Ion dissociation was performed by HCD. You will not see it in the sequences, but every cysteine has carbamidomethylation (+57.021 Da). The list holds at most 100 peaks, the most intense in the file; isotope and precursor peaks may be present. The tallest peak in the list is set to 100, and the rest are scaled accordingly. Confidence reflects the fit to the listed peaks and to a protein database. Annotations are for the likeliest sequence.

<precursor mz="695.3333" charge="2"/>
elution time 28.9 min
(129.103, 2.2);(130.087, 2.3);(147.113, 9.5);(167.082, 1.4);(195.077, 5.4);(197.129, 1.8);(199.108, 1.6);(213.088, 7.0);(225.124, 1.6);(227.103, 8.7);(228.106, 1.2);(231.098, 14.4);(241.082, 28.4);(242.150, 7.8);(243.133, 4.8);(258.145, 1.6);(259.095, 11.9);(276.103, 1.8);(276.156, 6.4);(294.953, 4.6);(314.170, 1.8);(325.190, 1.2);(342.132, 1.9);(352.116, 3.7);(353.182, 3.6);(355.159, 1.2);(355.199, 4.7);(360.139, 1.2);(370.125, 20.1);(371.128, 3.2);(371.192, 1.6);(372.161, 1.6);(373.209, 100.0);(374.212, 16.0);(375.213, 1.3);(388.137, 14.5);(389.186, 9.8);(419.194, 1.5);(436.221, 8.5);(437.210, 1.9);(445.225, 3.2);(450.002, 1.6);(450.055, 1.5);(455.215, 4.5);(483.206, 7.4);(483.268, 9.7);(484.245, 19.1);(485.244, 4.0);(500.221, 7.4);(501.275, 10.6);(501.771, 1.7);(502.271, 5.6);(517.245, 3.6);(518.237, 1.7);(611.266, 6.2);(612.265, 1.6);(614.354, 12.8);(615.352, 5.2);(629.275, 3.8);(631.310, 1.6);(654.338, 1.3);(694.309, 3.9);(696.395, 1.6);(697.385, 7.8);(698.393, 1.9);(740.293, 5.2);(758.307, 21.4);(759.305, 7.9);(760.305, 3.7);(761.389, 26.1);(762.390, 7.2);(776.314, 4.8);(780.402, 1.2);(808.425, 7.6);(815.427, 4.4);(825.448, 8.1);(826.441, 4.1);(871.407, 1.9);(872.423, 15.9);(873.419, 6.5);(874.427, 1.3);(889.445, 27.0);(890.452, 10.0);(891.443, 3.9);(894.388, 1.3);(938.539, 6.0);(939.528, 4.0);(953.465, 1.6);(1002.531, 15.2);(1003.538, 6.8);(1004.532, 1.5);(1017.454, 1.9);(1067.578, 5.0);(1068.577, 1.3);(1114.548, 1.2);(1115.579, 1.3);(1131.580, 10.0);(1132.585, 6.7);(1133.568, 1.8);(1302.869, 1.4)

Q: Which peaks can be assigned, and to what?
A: 147.113 = y1 | 276.156 = y2 | 373.209 = y3 | 501.275 = y4 | 614.354 = y5 | 761.389 = y6 | 889.445 = y7 | 445.225 = y7++ | 1002.531 = y8 | 501.771 = y8++ | 1131.580 = y9 | 259.095 = b2 | 388.137 = b3 | 629.275 = b5 | 776.314 = b6 | 1017.454 = b8 | 129.103 = y1-H2O | 130.087 = y1-NH3 | 258.145 = y2-H2O | 355.199 = y3-H2O | 484.245 = y4-NH3 | 697.385 = y6-CH4SO | 825.448 = y7-CH4SO | 872.423 = y7-NH3 | 436.221 = y7-H2O++ | 938.539 = y8-CH4SO | 1067.578 = y9-CH4SO | 1114.548 = y9-NH3 | 241.082 = b2-H2O | 370.125 = b3-H2O | 483.206 = b4-H2O | 611.266 = b5-H2O | 758.307 = b6-H2O | 953.465 = b8-CH4SO | 231.098 = a2 | 360.139 = a3 | 199.108 = internal PE-CO | 225.124 = internal EL-H2O | 227.103 = internal PE | 242.150 = internal LQ | 243.133 = internal EL | 276.103 = internal QM[+15.9949] | 353.182 = internal ELQ-H2O | 371.192 = internal ELQ | 389.186 = internal LQM[+15.9949] | 502.271 = internal LQM[+15.9949]I | 517.245 = internal QM[+15.9949]IQ | 228.106 = internal PE isotope | 371.128 = b3-H2O isotope | 374.212 = y3 isotope | 375.213 = y3 2nd isotope | 485.244 = y4-NH3 isotope | 612.265 = b5-H2O isotope | 615.352 = y5 isotope | 698.393 = y6-CH4SO isotope | 759.305 = b6-H2O isotope | 760.305 = b6-H2O 2nd isotope | 762.390 = y6 isotope | 873.419 = y7-NH3 isotope | 874.427 = y7-NH3 2nd isotope | 890.452 = y7 isotope | 1003.538 = y8 isotope | 1068.577 = y9-CH4SO isotope | 1132.585 = y9 isotope

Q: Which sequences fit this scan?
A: EEELQM[+15.9949]IQPEK (confidence 99%)